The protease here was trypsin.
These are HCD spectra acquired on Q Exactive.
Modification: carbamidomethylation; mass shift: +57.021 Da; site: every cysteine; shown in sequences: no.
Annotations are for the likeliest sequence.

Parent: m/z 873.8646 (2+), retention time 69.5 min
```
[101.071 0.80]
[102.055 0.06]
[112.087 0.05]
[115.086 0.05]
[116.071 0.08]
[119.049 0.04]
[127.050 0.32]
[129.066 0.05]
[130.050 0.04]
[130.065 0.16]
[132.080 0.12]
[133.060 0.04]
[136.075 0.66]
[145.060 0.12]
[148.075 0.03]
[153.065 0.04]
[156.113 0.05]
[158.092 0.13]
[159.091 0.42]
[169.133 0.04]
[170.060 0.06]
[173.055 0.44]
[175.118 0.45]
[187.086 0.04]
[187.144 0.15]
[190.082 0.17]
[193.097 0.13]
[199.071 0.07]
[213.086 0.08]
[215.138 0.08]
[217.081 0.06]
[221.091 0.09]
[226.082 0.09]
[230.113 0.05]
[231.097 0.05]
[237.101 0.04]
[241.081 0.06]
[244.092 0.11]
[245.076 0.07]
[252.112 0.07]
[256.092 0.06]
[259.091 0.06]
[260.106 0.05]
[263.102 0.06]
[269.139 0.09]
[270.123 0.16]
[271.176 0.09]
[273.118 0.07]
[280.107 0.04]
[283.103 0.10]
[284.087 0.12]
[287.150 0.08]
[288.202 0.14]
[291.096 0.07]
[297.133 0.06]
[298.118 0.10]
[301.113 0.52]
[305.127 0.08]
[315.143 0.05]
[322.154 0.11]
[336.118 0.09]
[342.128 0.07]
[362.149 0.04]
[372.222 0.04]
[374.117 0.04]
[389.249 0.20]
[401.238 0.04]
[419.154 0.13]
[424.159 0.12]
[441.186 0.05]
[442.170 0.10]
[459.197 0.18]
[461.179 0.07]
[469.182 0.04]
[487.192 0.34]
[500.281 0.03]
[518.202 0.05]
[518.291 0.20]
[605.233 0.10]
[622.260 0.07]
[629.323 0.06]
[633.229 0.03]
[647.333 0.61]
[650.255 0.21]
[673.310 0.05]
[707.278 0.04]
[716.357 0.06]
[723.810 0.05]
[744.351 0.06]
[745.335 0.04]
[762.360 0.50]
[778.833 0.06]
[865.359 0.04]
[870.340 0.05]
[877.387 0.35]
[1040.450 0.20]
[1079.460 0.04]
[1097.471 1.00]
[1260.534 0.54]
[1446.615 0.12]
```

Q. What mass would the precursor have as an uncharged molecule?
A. 1745.715 Da, found by subtracting 1.00728 from the m/z and multiplying the difference by 2.

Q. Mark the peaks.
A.
| m/z | ion |
|---|---|
| 175.118 | y1 +R |
| 288.202 | y2 +I |
| 389.249 | y3 +T |
| 518.291 | y4 +E |
| 647.333 | y5 +E |
| 762.360 | y6 +N[Deamidated] |
| 877.387 | y7 +D |
| 1040.450 | y8 +Y |
| 1097.471 | y9 +G |
| 1260.534 | y10 +Y |
| 1446.615 | y11 +W |
| 723.810 | y11(2+) |
| 173.055 | b2 +GD |
| 301.113 | b3 +Q |
| 487.192 | b4 +W |
| 650.255 | b5 +Y |
| 707.278 | b6 +G |
| 870.340 | b7 +Y |
| 158.092 | y1-17 |
| 271.176 | y2-17 |
| 372.222 | y3-17 |
| 500.281 | y4-18 |
| 629.323 | y5-18 |
| 744.351 | y6-18 |
| 745.335 | y6-17 |
| 1079.460 | y9-18 |
| 622.260 | y10-17(2+) |
| 778.833 | y12-18(2+) |
| 283.103 | b3-18 |
| 284.087 | b3-17 |
| 469.182 | b4-18 |
| 633.229 | b5-17 |
| 145.060 | a2 |
| 273.118 | a3 |
| 459.197 | a4 |
| 187.144 | int. TI-28 |
| 193.097 | int. YG-28 |
| 213.086 | int. ET-18 |
| 215.138 | int. TI |
| 217.081 | int. N[Deamidated]E-28 |
| 221.091 | int. YG |
| 231.097 | int. ET |
| 241.081 | int. EE-18 |
| 244.092 | int. DQ |
| 245.076 | int. N[Deamidated]E |
| 259.091 | int. EE |
| 287.150 | int. QW-28 |
| 315.143 | int. QW |
| 336.118 | int. GYD |
| 374.117 | int. N[Deamidated]EE |
| 101.071 | immonium Q |
| 102.055 | immonium E |
| 112.087 | immonium R-17 |
| 136.075 | immonium Y |
| 159.091 | immonium W |

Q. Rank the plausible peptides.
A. GDQWYGYDN[Deamidated]EETIR, very strong

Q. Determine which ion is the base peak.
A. m/z 1097.471 is y9: the last 9 residues (GYDNEETIR), charge 1+.

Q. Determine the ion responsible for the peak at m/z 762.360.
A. At m/z 762.360: y6, corresponding to the last 6 residues (NEETIR), charge 1+.